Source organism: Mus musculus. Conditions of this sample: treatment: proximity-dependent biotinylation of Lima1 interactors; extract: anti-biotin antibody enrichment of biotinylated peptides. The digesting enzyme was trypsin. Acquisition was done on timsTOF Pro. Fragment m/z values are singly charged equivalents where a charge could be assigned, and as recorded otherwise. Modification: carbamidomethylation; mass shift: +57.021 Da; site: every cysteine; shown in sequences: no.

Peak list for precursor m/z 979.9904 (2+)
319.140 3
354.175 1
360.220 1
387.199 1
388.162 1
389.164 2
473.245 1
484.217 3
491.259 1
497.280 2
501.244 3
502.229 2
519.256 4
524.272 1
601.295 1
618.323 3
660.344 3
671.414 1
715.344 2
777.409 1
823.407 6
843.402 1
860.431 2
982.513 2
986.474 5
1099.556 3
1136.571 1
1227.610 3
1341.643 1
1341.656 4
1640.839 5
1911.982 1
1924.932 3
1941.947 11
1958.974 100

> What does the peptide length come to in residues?
Number of residues: 16.

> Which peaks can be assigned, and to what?
y3 360.220
y4 497.280
y5 660.344
y6 823.407
y7 986.474
y8 1099.556
y9 1227.610
y10 1341.656
y12++ 777.409
y13 1640.839
b3 319.140
b5 519.256
b6 618.323
b8 860.431
b10 1136.571
b4-H2O 388.162
b5-H2O 501.244
b5-NH3 502.229
b6-NH3 601.295
b7-NH3 715.344
b8-NH3 843.402
a5 491.259
parent 1958.974

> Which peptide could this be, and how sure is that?
NGFSLVNQIYYYHNVK 0.99

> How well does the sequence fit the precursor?
-1.2 ppm, based on a calculated m/z of 979.9916.